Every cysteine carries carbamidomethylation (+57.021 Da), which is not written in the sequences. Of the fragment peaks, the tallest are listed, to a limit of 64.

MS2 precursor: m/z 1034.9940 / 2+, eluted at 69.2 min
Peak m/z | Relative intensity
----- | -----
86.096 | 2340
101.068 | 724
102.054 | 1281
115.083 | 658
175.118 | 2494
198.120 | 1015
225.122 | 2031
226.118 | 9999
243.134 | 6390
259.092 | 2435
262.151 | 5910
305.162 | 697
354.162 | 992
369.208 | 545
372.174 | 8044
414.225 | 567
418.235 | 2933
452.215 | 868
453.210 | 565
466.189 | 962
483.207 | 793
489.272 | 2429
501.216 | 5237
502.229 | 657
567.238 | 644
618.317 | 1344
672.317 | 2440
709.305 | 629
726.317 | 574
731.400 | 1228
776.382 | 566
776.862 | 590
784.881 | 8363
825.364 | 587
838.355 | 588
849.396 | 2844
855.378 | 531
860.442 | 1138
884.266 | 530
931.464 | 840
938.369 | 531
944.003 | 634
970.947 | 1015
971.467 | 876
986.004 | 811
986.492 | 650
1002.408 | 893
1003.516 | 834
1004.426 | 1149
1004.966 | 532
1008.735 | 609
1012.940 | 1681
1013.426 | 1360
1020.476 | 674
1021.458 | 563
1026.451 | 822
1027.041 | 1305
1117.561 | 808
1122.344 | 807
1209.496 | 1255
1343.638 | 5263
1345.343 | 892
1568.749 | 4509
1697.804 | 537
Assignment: (ac)-SLEEPQPEDAAELEAGVSR
Est. probability: 0.99
Lower-ranked matches: none
Modified residues: acetylation on the N-terminus
Calculated monoisotopic mass: 2067.9597 Da
Mass error: +6.7 ppm
Share of listed intensity explained: 77%
Bond coverage: 13 of 18
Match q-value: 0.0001
Protein match: NADH dehydrogenase, subunit CD (Ubiquinone) (nuoCD, I3R386)
Position in protein: 2-20
Neutral mass: 2067.973 Da
Peak labels:
86.096,imm. L/I
102.054,a1
175.118,y1
225.122,b2-H2O
226.118,int(PQ)
243.134,b2
259.092,int(EE)
262.151,y2
354.162,b3-H2O
372.174,b3
418.235,y4
452.215,int(EPQP)
483.207,b4-H2O
489.272,y5
501.216,b4
567.238,int(PQPED)
618.317,y6
672.317,y13++
709.305,b6-NH3
726.317,b6
731.400,y7
784.881,y15++
849.396,y16++
860.442,y8
931.464,y9
1026.451,precursor-NH3++
1117.561,y11
1209.496,b11
1343.638,y13
1568.749,y15
1697.804,y16

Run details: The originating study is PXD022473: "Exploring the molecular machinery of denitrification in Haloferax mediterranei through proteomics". Sample: Haloferax mediterranei ATCC 33500. Recorded for this sample: strain: R-4 (ATCC 33500); material: membrane fraction (detergent micelles); genotype: wild type; treatment: anaerobic with 50 mM nitrate (denitrifying); time: 6 days anaerobic incubation; medium: 20% salt water with 0.5% yeast extract; extract: Triton X-100 solubilised membrane proteins; method: reversed-phase peptide LC, positive ESI QTOF, Auto MS/MS. Digestion protease: trypsin. Fragmentation technique: CID.